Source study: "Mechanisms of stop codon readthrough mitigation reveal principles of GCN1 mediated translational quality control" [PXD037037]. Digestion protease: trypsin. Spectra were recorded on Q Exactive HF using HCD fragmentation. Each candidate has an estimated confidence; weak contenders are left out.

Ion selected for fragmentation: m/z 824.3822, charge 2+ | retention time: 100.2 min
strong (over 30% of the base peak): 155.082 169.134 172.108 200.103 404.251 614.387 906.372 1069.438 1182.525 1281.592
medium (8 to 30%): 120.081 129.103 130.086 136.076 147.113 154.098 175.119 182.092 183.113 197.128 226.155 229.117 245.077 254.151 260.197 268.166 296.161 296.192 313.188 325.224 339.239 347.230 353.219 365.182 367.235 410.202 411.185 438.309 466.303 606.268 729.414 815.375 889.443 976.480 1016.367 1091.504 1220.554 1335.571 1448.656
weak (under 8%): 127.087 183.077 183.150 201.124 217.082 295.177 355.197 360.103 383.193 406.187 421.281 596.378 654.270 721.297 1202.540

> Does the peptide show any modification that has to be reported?
Yes - carbamidomethylation on C8.

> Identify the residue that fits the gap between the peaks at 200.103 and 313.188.
The separation is 113.085, consistent with leucine or isoleucine (L/I) at residue mass 113.084.

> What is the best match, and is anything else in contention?
QALDEDSC[Carbamidomethyl]DPLGSLK (prob. 99%)

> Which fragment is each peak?
y6 614.387, b2 200.103, a2 172.108, y4 404.251, prec-H2O²⁺ 815.375, y9 976.480, y1 147.113, y12 1335.571, internal-DE 245.077, y10 1091.504, b3 313.188, b9-H2O 1016.367, b4-NH3 411.185, y1-H2O 129.103, y11 1220.554, y13 1448.656, b3-NH3 296.161, internal-LD 229.117, b2-H2O 182.092, b4-H2O 410.202, y3 347.230, y7 729.414, y1-NH3 130.086, y8 889.443, y2 260.197, internal-SL-H2O 183.113, b3-H2O 295.177, internal-DED 360.103, internal-SL 201.124, b2-NH3 183.077, internal-DE-CO 217.082, y11-H2O 1202.540, b6-H2O 654.270, internal-DPLG 383.193, y6-H2O 596.378, internal-PLGS 355.197
Apparently also in the isolation window: LGPVVIYGQDAEC[Carbamidomethyl]AR (2+, m/z 824.41): y1 175.119, b3 268.166, b4 367.235, y3 406.187, b5 466.303, y5 606.268, y6 721.297, y8 906.372, y9 1069.438, y10 1182.525, y11 1281.592